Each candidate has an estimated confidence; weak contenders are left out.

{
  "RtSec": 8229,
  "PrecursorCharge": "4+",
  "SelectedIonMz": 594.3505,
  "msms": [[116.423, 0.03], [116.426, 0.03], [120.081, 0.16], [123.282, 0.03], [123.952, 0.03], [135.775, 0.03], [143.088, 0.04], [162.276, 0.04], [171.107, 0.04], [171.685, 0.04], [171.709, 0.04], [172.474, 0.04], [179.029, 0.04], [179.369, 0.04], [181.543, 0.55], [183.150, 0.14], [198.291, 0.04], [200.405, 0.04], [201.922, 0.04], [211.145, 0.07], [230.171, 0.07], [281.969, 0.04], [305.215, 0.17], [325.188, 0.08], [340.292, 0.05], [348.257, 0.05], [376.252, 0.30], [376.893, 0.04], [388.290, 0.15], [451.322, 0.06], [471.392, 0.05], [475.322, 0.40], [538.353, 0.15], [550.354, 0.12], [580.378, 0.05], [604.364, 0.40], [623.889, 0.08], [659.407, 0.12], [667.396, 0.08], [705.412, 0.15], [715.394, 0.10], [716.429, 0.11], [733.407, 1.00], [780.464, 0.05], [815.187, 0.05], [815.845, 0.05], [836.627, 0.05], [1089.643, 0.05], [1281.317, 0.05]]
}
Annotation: 451.32 -> y1; 538.35 -> y2; 667.40 -> y3; 550.35 -> y4²⁺; 623.89 -> y5²⁺; 659.41 -> y6²⁺; 716.43 -> y7²⁺; 376.25 -> b1; 475.32 -> b2; 604.36 -> b3; 733.41 -> b4; 715.39 -> b4-H2O; 348.26 -> a1; 705.41 -> a4; 183.15 -> internal PL-CO; 211.15 -> internal PL; 325.19 -> internal PLN; 580.38 -> internal FK(tmtpro); 780.46 -> internal AFK(tmtpro)E; 120.08 -> F immonium; 305.22 -> tag ion
Top candidate: (tmtpro)-AVEEPLNAFK(tmtpro)ESK(tmtpro) (confidence 0.99)
Calculated monoisotopic mass: 2373.3725 Da; Precursor error: +0.1 ppm; Explained intensity: 68%; Bonds covered: 11 of 12; Protein match: Leukocyte surface antigen CD47 (Cd47, A0A2R8W6P0); Position in protein: 324-336; Neutral mass: 2373.373 Da; Order not shown by the fragments: P5-L6

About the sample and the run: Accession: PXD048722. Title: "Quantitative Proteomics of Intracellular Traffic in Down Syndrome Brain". The biological material was derived from Mus musculus. The sample: strain: Ts65Dn x B6C3F1 offspring; material: cerebral cortex synaptic fraction; extract: Triton-insoluble synaptic fraction. For digestion, trypsin was used. Acquisition was done on Orbitrap Fusion.